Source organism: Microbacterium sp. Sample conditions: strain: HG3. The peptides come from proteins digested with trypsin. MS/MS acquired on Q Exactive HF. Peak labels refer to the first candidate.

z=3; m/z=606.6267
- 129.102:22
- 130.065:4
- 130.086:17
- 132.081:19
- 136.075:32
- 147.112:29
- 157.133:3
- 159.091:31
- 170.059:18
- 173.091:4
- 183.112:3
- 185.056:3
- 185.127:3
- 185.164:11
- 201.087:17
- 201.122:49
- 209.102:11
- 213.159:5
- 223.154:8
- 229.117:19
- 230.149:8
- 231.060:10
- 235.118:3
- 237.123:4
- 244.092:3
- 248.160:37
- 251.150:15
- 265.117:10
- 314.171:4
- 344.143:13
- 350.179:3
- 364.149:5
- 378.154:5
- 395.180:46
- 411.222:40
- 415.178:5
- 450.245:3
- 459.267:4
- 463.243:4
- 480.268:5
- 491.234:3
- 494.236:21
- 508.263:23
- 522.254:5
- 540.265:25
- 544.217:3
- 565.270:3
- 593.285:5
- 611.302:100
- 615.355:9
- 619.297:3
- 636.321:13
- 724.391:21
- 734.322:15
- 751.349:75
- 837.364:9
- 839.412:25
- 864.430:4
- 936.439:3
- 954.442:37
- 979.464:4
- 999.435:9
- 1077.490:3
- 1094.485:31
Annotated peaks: 147.112 y1 | 248.160 y2 | 411.222 y3 | 540.265 y4 | 611.302 y5 | 724.391 y6 | 839.412 y7 | 954.442 y8 | 395.180 b3 | 508.263 b4 | 636.321 b5 | 751.349 b6 | 864.430 b7 | 979.464 b8 | 1094.485 b9 | 129.102 y1-H2O | 130.086 y1-NH3 | 230.149 y2-H2O | 522.254 y4-H2O | 593.285 y5-H2O | 619.297 b5-NH3 | 734.322 b6-NH3 | 480.268 a4 | 157.133 int(IA-CO) | 173.091 int(AE-CO) | 185.127 int(IA) | 201.087 int(AE) | 201.122 int(DI-CO) | 209.102 int(AH) | 223.154 int(HI-CO) | 229.117 int(DI) | 231.060 int(DD) | 237.123 int(YT-CO) | 244.092 int(QD) | 251.150 int(HI) | 265.117 int(YT) | 314.171 int(IAE) | 344.143 int(DID) | 364.149 int(AEY) | 415.178 int(DDIA) | 450.245 int(AHIQ) | 494.236 int(HIQD) | 136.075 imm. Y | 159.091 imm. W
Top hit: WAHIQDIDDIAEYTK
Certainty: firm, 99%
Not ruled out: n/a
Modified residues: none; Elemental formula: C82H120N20O27; Theoretical neutral mass: 1816.8632 Da; Precursor error: -2.7 ppm; Backbone bonds with an ion: 12 of 14; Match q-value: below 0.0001; Source protein: Inorganic diphosphatase (NMQ05_02830, A0ACD4B822)